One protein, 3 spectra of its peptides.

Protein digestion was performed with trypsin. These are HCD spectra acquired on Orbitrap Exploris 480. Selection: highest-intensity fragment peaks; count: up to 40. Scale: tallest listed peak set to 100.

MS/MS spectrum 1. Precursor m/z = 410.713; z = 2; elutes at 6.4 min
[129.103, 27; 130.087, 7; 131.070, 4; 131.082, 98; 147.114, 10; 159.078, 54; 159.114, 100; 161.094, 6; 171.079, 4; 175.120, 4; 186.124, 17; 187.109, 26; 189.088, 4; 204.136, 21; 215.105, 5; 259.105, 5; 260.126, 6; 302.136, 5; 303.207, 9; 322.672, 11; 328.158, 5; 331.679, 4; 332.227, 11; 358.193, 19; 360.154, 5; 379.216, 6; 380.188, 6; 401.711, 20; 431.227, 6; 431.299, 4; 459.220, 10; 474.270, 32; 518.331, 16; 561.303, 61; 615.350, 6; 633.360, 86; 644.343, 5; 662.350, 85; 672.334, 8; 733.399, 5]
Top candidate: SATSGNVGK
Est. probability: 99%
Other possibilities: nothing close
Peak labels: {"129.103": "y1-H2O", "130.087": "y1-NH3", "131.082": "a2", "147.114": "y1", "159.078": "b2", "161.094": "int TS-CO", "171.079": "int TS-H2O", "186.124": "y2-H2O", "187.109": "y2-NH3", "189.088": "int TS", "204.136": "y2", "259.105": "int SGN", "260.126": "b3", "303.207": "y3", "322.672": "y7-H2O 2+", "331.679": "y7 2+", "358.193": "y8-H2O 2+", "360.154": "int TSGN", "401.711": "precursor-H2O 2+", "474.270": "y5", "561.303": "y6", "644.343": "y7-H2O", "662.350": "y7"}

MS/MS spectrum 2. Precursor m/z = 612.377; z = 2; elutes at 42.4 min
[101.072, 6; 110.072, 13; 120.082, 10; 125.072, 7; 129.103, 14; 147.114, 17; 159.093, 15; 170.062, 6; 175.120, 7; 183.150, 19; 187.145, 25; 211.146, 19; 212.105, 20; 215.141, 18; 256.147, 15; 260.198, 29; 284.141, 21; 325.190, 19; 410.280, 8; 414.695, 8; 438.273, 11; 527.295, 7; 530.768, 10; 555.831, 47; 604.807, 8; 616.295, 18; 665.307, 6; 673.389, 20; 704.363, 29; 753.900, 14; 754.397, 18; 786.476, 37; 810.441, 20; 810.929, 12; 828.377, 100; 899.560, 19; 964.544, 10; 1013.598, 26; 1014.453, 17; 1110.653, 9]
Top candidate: LPNILNALDIK
Est. probability: 99%
Other possibilities: nothing close
Peak labels: {"129.103": "y1-H2O", "147.114": "y1", "183.150": "a2", "211.146": "b2", "260.198": "y2", "325.190": "b3", "410.280": "a4", "438.273": "b4", "555.831": "y10 2+", "673.389": "y6", "786.476": "y7", "899.560": "y8", "964.544": "b9", "1013.598": "y9", "1110.653": "y10"}

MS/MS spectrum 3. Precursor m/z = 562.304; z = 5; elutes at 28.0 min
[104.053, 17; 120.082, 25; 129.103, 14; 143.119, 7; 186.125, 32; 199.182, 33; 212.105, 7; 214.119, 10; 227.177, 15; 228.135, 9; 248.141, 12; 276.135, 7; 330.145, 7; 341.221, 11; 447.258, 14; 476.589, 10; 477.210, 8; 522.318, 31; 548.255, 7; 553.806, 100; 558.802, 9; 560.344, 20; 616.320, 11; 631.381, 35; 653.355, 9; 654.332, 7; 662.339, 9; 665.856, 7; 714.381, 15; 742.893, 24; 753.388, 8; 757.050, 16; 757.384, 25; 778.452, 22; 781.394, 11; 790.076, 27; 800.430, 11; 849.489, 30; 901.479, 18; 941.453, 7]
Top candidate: ILNVVGRPVDEMGPVDSKTFMPIHR
Est. probability: 99%
Other possibilities: nothing close
Peak labels: {"104.053": "immonium M", "120.082": "immonium F", "186.125": "int NV-CO", "199.182": "a2", "214.119": "int NV", "227.177": "b2", "228.135": "int LN", "341.221": "b3", "476.589": "y12 3+", "522.318": "y4", "558.802": "y9 2+", "616.320": "y10 2+", "653.355": "y5", "665.856": "y11 2+", "714.381": "y12 2+", "742.893": "y13 2+", "757.050": "y20 3+", "757.384": "y20 3+ iso1", "790.076": "y21 3+", "800.430": "y6", "901.479": "y7"}

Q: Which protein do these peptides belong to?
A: ATP synthase subunit beta (atpD, A0A4P6I4U9, Solidesulfovibrio carbinolicus).

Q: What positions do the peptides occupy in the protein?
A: SATSGNVGK (2-10), LPNILNALDIK (28-38), ILNVVGRPVDEMGPVDSKTFMPIHR (97-121).

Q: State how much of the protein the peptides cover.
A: 10% of the protein: 45 of 470 residues.